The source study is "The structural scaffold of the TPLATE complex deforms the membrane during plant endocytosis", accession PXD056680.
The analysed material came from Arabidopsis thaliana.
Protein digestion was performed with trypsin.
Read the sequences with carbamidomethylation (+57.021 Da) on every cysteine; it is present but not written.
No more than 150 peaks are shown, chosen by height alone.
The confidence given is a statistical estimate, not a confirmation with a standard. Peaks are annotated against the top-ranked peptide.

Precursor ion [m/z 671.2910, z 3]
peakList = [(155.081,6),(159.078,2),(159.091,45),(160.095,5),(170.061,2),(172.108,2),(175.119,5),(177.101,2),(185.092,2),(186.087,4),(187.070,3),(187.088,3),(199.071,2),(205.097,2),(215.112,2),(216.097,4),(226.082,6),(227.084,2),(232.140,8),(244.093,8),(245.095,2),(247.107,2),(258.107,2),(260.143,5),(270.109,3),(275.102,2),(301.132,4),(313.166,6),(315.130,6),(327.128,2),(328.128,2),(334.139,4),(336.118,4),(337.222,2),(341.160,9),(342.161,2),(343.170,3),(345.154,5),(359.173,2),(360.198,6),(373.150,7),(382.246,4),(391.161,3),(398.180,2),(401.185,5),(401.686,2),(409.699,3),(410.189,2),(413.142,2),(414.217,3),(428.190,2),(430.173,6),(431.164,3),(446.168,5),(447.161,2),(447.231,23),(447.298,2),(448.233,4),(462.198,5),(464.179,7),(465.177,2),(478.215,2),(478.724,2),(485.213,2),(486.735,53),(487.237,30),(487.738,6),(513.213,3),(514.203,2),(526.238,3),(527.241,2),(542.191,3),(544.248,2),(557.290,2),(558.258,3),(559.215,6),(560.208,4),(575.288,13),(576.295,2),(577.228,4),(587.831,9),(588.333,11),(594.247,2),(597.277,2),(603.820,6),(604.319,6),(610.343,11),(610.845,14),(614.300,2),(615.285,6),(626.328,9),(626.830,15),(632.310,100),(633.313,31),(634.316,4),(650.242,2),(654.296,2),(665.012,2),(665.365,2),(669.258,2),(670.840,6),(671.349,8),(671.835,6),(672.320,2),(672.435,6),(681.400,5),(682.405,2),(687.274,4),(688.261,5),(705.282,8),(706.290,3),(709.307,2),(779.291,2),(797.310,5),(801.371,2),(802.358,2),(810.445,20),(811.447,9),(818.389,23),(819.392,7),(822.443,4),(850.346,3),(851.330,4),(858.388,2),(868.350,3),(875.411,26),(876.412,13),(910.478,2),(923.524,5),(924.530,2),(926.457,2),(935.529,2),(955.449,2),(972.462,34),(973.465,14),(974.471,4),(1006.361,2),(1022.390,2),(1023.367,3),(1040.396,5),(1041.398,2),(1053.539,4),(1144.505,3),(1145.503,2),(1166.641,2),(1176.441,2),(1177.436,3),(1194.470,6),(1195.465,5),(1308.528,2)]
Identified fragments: 155.081 (internal PG), 159.078 (internal GE-CO), 159.091 (immonium W), 160.095 (immonium W 13C), 175.119 (y1), 177.101 (internal FG-CO), 186.087 (internal GQ), 187.070 (internal GE), 205.097 (internal FG), 215.112 (y2-NH3), 216.097 (a2), 226.082 (b2-H2O), 227.084 (b2-H2O 13C), 232.140 (y2), 244.093 (b2), 245.095 (b2 13C), 258.107 (internal EQ), 270.109 (internal GDP), 301.132 (internal GWG), 315.130 (internal GEQ), 327.128 (internal GDPG), 334.139 (internal FGE), 336.118 (internal YGD), 341.160 (internal PGW), 342.161 (internal PGW 13C), 343.170 (y3-NH3), 360.198 (y3), 373.150 (b3-H2O), 391.161 (b3), 398.180 (internal PGWG), 401.185 (y7-NH3^2+), 401.686 (y7-NH3^2+ 13C), 409.699 (y7^2+), 430.173 (b4-H2O), 447.231 (y4), 448.233 (y4 13C), 462.198 (internal FGEQ), 464.179 (internal QYGD), 486.735 (y9^2+), 487.237 (y9^2+ 13C), 487.738 (y9^2+ 13C2), 526.238 (internal PGWGQ), 527.241 (internal PGWGQ 13C), 544.248 (y10^2+), 558.258 (y5-NH3), 559.215 (b5-H2O), 575.288 (y5), 576.295 (y5 13C), 577.228 (b5), 614.300 (y6-H2O), 615.285 (y6-NH3), 632.310 (y6), 633.313 (y6 13C), 634.316 (y6 13C2), 654.296 (y12^2+), 687.274 (b6-H2O), 688.261 (b6-NH3), 705.282 (b6), 706.290 (b6 13C), 801.371 (y7-NH3), 818.389 (y7), 819.392 (y7 13C), 858.388 (y8-NH3), 868.350 (b7), 875.411 (y8), 876.412 (y8 13C), 972.462 (y9), 973.465 (y9 13C), 974.471 (y9 13C2), 1022.390 (b9-H2O), 1023.367 (b9-NH3), 1040.396 (b9), 1041.398 (b9 13C), 1144.505 (y11), 1145.503 (y11 13C), 1177.436 (b11-NH3), 1194.470 (b11), 1195.465 (b11 13C)
Possible identities:
  ENFGEQYGDPGWGQSQGR (0.99)
Formula: C86H118N26O31
Calculated mass: 2010.8456 Da
Precursor mass error: +2.8 ppm
Share of listed intensity explained: 70%
Backbone bonds with an ion: 15 of 17
Neutral mass: 2010.851 Da
Stretches of unproven order: E1-N2, G4-E5